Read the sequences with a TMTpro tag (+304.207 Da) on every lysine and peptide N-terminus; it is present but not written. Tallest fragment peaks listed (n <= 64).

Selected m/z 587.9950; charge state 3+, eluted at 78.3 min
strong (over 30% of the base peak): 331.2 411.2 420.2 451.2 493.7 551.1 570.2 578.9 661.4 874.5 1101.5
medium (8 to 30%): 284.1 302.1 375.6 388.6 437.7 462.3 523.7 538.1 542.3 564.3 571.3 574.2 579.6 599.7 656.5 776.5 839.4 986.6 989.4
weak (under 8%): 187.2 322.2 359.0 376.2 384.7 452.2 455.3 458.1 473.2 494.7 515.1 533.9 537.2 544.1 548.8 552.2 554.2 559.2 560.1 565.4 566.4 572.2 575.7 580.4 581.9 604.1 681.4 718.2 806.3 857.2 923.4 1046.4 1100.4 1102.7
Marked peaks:
ion	m/z
y3 2+	331.2
b5-H2O 2+	375.6
b1	376.2
b5 2+	384.7
b6-H2O 2+	411.2
b6 2+	420.2
y1	451.2
y1 isotope	452.2
y5 2+	462.3
b7 2+	493.7
b8-H2O 2+	542.3
b8 2+	551.1
y2	564.3
y2 isotope	565.4
b9 2+	599.7
b10 2+	656.5
y3	661.4
b4	681.4
y4	776.5
b6	839.4
y5	923.4
b7	986.6
b8	1101.5
Top hit: AASM[+15.9949]SAFDPLK
Confidence: 0.99
Mods: oxidation on M4
Formula: C66[13C]14H130N14[15N]4O23S
Cleavages seen: 8 of 10
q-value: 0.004
From protein: TFG protein (Tfg, Q9Z1A1)
Residues: 163-173
Taxon: Mus musculus
Neutral mass: 1760.963 Da
Order taken from the database: A2-M4

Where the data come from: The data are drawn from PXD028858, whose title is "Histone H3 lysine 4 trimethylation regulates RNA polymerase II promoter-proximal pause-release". Biological source: Mus musculus. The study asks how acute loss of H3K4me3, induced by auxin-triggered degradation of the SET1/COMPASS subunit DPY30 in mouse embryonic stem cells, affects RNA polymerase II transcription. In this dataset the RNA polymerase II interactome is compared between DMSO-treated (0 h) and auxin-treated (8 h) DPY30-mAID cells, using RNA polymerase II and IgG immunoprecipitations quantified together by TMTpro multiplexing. Sample conditions: strain: E14 embryonic stem cells, DPY30-mAID; material: cells; extract: immunoprecipitate; mixed conditions: vehicle (DMSO) 0 h and auxin 8 h; anti-RNA polymerase II and IgG control pull-downs. The proteins were cleaved with trypsin. Fragmentation was carried out by CID, with Orbitrap Fusion Lumos as the instrument. Fragment m/z values are accurate only to about 0.5.